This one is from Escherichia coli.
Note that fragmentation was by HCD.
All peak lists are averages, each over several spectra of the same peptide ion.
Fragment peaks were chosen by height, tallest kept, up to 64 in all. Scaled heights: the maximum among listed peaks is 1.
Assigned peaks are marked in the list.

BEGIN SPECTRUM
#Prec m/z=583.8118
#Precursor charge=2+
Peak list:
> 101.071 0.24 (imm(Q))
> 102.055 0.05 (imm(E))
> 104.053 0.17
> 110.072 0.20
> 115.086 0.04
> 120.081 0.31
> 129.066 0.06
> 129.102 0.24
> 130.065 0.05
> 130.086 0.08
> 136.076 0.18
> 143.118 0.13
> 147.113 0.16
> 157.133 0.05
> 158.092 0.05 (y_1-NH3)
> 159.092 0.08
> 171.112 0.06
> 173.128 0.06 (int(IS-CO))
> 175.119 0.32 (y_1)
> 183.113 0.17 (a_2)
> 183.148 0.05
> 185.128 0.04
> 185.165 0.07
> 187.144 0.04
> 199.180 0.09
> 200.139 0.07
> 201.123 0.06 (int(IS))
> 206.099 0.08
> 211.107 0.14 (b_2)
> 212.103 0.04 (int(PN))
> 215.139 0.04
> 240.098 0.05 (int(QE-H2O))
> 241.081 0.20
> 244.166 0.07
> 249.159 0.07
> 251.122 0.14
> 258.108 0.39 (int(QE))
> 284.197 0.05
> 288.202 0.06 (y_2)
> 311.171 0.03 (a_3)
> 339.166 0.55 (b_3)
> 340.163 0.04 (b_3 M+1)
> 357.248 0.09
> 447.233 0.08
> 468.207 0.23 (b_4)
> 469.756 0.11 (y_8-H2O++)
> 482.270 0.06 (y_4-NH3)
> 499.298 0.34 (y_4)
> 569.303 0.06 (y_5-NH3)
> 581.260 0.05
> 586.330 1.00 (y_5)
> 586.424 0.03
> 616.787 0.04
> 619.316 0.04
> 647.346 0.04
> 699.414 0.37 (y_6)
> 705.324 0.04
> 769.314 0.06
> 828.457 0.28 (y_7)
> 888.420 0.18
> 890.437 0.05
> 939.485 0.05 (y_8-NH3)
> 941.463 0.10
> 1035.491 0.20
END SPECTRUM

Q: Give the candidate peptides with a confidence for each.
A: E(pyro)VQEISPNLR
Certainty: 99%
Runners-up: none

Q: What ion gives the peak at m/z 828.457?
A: m/z 828.457 corresponds to y_7, i.e. the last 7 residues (EISPNLR), charge 1+.

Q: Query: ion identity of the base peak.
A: The ion y_5 gives the peak at m/z 586.330; it corresponds to the last 5 residues (SPNLR), charge 1+.